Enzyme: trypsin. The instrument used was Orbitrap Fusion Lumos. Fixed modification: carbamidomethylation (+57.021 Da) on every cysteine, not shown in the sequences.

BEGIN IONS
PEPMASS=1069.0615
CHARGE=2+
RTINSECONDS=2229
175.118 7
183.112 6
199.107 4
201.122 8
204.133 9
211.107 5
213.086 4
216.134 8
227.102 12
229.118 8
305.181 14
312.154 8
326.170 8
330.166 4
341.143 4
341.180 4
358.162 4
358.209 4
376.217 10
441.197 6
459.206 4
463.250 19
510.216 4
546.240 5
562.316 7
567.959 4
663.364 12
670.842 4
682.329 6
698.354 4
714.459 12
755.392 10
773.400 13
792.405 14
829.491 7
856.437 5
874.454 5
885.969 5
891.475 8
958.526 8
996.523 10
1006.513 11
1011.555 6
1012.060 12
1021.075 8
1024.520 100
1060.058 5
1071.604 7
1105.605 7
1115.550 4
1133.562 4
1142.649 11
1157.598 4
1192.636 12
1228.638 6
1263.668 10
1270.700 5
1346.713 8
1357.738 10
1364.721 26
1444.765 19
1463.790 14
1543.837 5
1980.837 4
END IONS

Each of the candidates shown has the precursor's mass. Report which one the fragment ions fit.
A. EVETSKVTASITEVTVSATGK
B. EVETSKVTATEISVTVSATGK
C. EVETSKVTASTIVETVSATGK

C.

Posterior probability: 99%
Ion assignments:
204.133,y2
305.181,y3
376.217,y4
463.250,y5
562.316,y6
663.364,y7
792.405,y8
891.475,y9
1105.605,y11
1192.636,y12
1263.668,y13
1364.721,y14
1463.790,y15
229.118,b2
358.162,b3
459.206,b4
546.240,b5
773.400,b7
874.454,b8
1133.562,b11
358.209,y4-H2O
1346.713,y14-H2O
211.107,b2-H2O
441.197,b4-H2O
755.392,b7-H2O
856.437,b8-H2O
1115.550,b11-H2O
1228.638,b12-H2O
201.122,a2
330.166,a3
1060.058,precursor-H2O++
216.134,int(SK)